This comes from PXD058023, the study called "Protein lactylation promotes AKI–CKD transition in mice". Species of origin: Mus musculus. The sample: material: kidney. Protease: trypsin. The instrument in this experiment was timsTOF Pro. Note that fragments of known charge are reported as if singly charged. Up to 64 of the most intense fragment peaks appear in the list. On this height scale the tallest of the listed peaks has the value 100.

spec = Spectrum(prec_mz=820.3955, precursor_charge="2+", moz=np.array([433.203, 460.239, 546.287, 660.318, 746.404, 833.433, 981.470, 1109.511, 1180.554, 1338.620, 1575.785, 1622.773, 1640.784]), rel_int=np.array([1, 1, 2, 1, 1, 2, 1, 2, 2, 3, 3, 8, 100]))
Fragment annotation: 433.203 y3 +EER | 546.287 y4 +L | 746.404 y6 +SI | 833.433 y7 +S | 1109.511 y9 +EM[Oxidation] | 1180.554 y10 +A | 1338.620 y12 +GT | 460.239 b4 | 660.318 b6 +AE
Possible identities: {"K[Lactyl]TGTAEM[Oxidation]SSILEER": "40%"}
Observed mass: 1638.776 Da